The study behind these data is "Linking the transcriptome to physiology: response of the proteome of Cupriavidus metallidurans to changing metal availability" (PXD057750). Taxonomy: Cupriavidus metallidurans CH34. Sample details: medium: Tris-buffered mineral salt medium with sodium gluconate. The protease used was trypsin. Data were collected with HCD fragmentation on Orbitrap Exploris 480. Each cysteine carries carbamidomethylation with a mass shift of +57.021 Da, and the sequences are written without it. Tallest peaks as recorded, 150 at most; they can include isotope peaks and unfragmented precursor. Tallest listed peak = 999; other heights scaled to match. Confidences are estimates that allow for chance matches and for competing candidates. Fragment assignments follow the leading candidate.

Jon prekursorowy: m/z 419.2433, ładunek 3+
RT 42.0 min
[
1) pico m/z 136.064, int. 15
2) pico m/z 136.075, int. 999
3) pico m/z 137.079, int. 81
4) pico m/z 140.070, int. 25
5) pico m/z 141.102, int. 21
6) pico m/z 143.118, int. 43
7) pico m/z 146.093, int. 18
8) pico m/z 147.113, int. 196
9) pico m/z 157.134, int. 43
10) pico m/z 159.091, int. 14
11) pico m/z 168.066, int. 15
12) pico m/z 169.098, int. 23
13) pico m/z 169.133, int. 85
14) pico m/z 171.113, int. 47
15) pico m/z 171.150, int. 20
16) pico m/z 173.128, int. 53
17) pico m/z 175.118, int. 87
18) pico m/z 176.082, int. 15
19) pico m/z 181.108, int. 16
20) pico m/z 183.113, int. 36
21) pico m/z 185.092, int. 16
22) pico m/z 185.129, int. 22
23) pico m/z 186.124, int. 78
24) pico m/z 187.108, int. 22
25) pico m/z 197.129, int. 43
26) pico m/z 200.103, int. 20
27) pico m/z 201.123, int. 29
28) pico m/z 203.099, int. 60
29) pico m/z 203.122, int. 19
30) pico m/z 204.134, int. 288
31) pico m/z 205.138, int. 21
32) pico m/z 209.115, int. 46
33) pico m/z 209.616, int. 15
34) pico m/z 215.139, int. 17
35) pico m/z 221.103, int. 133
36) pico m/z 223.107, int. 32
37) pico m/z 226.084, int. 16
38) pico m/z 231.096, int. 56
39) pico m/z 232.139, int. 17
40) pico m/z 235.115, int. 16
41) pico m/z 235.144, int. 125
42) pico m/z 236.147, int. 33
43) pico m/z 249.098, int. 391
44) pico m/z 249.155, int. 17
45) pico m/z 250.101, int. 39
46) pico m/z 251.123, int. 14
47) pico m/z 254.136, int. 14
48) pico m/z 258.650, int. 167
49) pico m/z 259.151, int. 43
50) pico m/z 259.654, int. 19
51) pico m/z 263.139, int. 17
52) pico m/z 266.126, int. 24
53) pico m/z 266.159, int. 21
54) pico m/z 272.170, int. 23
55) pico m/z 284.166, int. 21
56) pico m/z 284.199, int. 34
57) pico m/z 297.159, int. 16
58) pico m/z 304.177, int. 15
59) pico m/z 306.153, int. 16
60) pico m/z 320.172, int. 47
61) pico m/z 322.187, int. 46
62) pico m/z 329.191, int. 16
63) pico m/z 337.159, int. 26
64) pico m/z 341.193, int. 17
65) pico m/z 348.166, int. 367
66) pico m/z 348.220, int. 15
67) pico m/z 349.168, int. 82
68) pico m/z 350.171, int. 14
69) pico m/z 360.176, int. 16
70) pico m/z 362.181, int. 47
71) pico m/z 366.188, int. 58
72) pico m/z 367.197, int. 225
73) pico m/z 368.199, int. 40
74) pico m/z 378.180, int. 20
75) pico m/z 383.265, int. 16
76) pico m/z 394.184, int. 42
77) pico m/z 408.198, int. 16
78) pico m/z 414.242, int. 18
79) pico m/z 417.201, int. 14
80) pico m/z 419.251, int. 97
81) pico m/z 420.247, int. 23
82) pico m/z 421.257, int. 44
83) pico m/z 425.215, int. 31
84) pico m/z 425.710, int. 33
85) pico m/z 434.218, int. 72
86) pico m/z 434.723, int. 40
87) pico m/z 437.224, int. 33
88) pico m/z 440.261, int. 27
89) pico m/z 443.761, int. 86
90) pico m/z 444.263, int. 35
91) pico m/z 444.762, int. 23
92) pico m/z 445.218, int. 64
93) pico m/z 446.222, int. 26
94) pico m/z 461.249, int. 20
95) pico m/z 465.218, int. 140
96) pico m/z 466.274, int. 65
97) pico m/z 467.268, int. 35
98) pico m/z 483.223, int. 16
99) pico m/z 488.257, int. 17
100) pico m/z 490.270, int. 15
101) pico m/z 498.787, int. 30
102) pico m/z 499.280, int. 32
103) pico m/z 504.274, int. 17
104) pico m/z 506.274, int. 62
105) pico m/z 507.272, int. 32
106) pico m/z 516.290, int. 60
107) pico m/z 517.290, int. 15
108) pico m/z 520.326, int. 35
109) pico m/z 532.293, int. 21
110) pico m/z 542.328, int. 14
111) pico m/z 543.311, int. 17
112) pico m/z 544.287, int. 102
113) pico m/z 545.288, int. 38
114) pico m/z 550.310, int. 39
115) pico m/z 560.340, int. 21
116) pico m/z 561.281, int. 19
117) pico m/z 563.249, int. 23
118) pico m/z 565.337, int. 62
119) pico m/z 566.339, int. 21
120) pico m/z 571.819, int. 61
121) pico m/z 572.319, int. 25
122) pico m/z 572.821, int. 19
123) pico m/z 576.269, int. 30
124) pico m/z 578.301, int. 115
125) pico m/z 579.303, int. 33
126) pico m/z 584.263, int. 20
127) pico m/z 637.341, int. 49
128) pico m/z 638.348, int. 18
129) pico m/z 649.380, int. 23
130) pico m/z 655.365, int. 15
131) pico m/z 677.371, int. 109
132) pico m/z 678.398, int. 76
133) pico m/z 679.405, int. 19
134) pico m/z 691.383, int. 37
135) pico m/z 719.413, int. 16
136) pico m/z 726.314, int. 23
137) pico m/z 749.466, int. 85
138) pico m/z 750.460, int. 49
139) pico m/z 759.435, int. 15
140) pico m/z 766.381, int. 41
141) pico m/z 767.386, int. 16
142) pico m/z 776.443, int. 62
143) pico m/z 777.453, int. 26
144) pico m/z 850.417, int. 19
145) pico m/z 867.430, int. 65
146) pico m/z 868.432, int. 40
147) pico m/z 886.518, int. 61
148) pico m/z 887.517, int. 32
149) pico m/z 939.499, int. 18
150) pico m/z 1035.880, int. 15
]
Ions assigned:
y1	147.113
y2	204.134
y3	367.197
y4	466.274
y5	565.337
y7	749.466
y8	886.518
y8²⁺	443.761
y10²⁺	543.311
y11²⁺	571.819
b2	171.113
b5²⁺	254.136
b6	578.301
b7	691.383
y2-H2O	186.124
y2-NH3	187.108
y9-NH3²⁺	499.280
b6-NH3	561.281
a2	143.118
a6	550.310
int. AIV	284.199
int. HAI	322.187
int. AQH	337.159
int. AIVV	383.265
int. GAQH	394.184
int. AQHA	408.198
int. HAIV	421.257
immonium Y	136.075
immonium Y M+1	137.079
y2 M+1	205.138
y3 M+1	368.199
y8²⁺ M+1	444.263
y8²⁺ M+2	444.762
y5 M+1	566.339
y11²⁺ M+1	572.319
y11²⁺ M+2	572.821
b6 M+1	579.303
y8 M+1	887.517
Best match: LGAQHAIVVYGK (prob. 99%)
Modified residues: none
Intensity explained: 40%
Bonds covered: 10 of 11
From protein: Anthranilate phosphoribosyltransferase (trpD, Q1LIH4)
Order not shown by the fragments: A3-Q4